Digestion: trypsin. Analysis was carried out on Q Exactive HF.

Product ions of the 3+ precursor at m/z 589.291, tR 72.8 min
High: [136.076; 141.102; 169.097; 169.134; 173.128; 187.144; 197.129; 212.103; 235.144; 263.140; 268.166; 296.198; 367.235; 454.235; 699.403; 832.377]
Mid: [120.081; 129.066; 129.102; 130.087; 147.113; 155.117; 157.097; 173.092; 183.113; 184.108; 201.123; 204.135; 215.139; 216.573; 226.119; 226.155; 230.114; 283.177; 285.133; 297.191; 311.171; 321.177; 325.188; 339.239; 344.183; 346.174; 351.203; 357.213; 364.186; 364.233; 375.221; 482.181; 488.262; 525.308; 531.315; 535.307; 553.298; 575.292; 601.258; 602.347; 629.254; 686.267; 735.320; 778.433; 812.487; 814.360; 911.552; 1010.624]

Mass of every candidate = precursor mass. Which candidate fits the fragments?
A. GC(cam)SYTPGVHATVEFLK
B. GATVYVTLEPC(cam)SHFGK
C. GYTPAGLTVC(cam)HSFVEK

GATVYVTLEPC(cam)SHFGK, listed as B. Matched b and y fragment ions: 2 for A, 9 for B and 2 for C.

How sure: 0.99
Annotated peaks:
immonium F: 120.081
b2: 129.066
y1-H2O: 129.102
y1-NH3: 130.087
immonium Y: 136.076
y1: 147.113
y2: 204.135
b3-H2O: 212.103
b3: 230.114
b4-H2O: 311.171
int. TLE: 344.183
int. TVY-H2O: 346.174
y3: 351.203
int. TVY: 364.186
int. PC(cam)SH: 482.181
y4: 488.262
y5: 575.292
int. PC(cam)SHF: 629.254
int. PC(cam)SHFG: 686.267
y6: 735.320
y7-H2O: 814.360
y7: 832.377
Probable second peptide in the scan: APVVIPAGVEVK (2+, m/z 589.86): b2 169.097, b3 268.166, b4 367.235, y3 375.221, y5 531.315, y6 602.347, y7 699.403, y8 812.487, y9 911.552, y10 1010.624